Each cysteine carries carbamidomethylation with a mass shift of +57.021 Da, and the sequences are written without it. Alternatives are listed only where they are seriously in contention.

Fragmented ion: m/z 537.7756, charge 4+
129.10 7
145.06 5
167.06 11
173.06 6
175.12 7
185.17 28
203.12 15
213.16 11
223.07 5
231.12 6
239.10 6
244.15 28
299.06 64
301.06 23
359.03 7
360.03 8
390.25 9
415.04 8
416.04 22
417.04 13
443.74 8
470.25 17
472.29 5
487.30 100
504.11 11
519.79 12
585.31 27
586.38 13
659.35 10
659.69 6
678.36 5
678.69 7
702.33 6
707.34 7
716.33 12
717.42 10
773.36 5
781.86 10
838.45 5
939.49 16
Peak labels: {"145.06": "a2", "173.06": "b2", "175.12": "y1", "244.15": "y4++", "390.25": "y3", "487.30": "y4", "586.38": "y5", "659.35": "y17+++", "678.36": "y18+++", "707.34": "b13-H2O++", "716.33": "b13++", "781.86": "b14++"}
Putative peptide: N[+0.9840]GSDDQDKKVETLMVPSKR
Confidence: 90%
Modified residues: deamidation on N1; Calculated monoisotopic mass: 2147.0528 Da; Mass error: +9.5 ppm; Protein's organism: Homo sapiens; Observed mass: 2147.073 Da

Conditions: Material from Homo sapiens was analysed. The peptides come from proteins digested with trypsin. Fragmentation type: HCD.